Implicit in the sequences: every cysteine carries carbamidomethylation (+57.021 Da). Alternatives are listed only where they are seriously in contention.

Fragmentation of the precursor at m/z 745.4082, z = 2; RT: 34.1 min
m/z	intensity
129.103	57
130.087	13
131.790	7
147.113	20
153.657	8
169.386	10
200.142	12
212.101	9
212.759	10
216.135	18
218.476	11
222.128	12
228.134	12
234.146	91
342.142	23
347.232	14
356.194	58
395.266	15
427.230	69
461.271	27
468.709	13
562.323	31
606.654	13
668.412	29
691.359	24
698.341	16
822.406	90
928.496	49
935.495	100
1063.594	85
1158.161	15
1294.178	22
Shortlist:
1. LQ[Deamidated]RRLMETNLSK, probability 80%
2. LQRR[Deamidated]LMETNLSK, probability 5%
Positional isomers that this scan does not fully resolve.
Organism: Homo sapiens
Ions assigned for the leading candidate: 129.103 -> y1-H2O, 130.087 -> y1-NH3, 147.113 -> y1, 216.135 -> y2-H2O, 228.134 -> int. NL, 234.146 -> y2, 347.232 -> y3, 461.271 -> y4, 562.323 -> y5, 668.412 -> b5, 691.359 -> y6, 822.406 -> y7, 928.496 -> b7, 935.495 -> y8

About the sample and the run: The sample was obtained from Homo sapiens. MS2 fragmentation method: HCD.